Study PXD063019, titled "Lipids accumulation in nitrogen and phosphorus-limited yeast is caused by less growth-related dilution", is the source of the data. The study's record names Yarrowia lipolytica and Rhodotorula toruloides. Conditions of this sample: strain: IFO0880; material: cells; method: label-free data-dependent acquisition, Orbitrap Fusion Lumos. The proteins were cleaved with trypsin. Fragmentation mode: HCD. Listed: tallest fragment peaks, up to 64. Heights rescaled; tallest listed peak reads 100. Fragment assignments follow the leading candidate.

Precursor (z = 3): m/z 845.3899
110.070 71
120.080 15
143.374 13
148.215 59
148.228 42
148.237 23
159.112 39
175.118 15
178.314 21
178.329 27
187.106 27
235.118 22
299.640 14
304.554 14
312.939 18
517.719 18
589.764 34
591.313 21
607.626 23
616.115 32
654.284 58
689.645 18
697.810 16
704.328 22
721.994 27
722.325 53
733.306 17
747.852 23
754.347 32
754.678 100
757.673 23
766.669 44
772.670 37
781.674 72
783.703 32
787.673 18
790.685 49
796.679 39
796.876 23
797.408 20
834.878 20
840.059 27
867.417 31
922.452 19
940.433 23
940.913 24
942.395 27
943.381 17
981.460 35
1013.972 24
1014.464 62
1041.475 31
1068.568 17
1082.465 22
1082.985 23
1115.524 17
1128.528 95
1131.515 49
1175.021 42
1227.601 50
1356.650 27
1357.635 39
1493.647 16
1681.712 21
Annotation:
* 110.070 = immonium H
* 120.080 = immonium F
* 159.112 = a2
* 175.118 = y1
* 187.106 = b2
* 589.764 = b11²⁺
* 591.313 = y5
* 654.284 = b12²⁺
* 754.347 = y19³⁺
* 796.876 = y13²⁺
* 867.417 = y7
* 940.433 = y16²⁺
* 942.395 = b9
* 981.460 = y8
* 1013.972 = y17²⁺
* 1041.475 = b10
* 1128.528 = y9
* 1227.601 = y10
* 1356.650 = y11
Match: SVSPHFGDDVHEVFNFETSVER
How sure: firm
Other possibilities: n/a
Modified residues: none | Calculated monoisotopic mass: 2533.1510 Da | Intensity explained: 33% | Backbone bonds with an ion: 13 of 21 | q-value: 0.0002 | Measured neutral mass: 2533.148 Da